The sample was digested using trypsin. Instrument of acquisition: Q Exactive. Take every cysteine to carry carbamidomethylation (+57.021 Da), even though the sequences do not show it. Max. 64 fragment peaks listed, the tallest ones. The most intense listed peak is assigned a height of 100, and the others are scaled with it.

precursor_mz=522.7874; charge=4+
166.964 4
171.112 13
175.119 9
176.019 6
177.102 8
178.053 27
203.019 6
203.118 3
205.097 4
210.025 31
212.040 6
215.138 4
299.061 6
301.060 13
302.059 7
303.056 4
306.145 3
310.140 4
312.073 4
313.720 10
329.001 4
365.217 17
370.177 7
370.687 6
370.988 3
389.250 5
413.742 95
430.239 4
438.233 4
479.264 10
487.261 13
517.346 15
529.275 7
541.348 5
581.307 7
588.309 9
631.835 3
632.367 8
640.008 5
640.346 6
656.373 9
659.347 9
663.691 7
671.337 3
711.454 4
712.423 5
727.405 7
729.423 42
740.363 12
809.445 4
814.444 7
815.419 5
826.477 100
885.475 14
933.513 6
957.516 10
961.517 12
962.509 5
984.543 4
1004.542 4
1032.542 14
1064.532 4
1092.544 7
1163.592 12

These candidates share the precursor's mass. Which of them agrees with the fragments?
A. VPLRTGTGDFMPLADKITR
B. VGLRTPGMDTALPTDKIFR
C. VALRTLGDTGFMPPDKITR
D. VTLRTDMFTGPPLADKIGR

Answer: C
The counts of b and y ions that match are 7 for A, 3 for B, 18 for C and 3 for D.

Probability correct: 0.99
Marked peaks:
y1	175.119
y3	389.250
y4	517.346
y5	632.367
y6	729.423
y6²⁺	365.217
y8	957.516
y8²⁺	479.264
y10²⁺	581.307
y17³⁺	640.008
y18³⁺	663.691
b2	171.112
b5	541.348
b7	711.454
b8	826.477
b8²⁺	413.742
b10	984.543
b12²⁺	631.835
b8-NH3	809.445
internal GF-CO	177.102
internal GF	205.097
internal TL	215.138
internal TGF	306.145
internal PPD	310.140
internal PPDK	438.233
y17³⁺ 13C	640.346